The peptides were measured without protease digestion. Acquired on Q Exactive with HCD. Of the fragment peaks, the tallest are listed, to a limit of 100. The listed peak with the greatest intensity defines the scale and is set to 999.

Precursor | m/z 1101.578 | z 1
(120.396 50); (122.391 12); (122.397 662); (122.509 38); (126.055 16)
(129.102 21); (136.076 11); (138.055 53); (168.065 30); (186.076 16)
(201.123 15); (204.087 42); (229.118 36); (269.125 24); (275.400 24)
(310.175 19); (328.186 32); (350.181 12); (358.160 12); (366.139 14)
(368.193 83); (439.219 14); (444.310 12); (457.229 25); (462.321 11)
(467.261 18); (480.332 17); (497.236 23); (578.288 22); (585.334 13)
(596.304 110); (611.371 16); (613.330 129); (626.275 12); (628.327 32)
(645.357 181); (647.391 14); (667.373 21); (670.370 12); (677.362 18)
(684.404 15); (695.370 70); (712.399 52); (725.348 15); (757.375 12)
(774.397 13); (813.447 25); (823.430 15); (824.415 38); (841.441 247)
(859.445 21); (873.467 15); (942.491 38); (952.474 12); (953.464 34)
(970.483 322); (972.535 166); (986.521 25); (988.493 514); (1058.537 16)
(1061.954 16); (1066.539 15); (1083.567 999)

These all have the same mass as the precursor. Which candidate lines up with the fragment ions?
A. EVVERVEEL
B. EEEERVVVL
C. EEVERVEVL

Best fit: A

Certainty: 99%
Ions assigned:
- y_5, 645.357
- y_6, 774.397
- y_7, 873.467
- y_8, 972.535
- b_2, 229.118
- b_3, 328.186
- b_4, 457.229
- b_5, 613.330
- b_6, 712.399
- b_7, 841.441
- b_8, 970.483
- y_5-17, 628.327
- y_6-17, 757.375
- b_4-18, 439.219
- b_5-17, 596.304
- b_6-17, 695.370
- b_7-18, 823.430
- b_7-17, 824.415
- b_8-18, 952.474
- b_8-17, 953.464
- a_2, 201.123
- a_5, 585.334
- a_6, 684.404
- a_7, 813.447
- a_8, 942.491
- p-18, 1083.567
- int. VEE, 358.160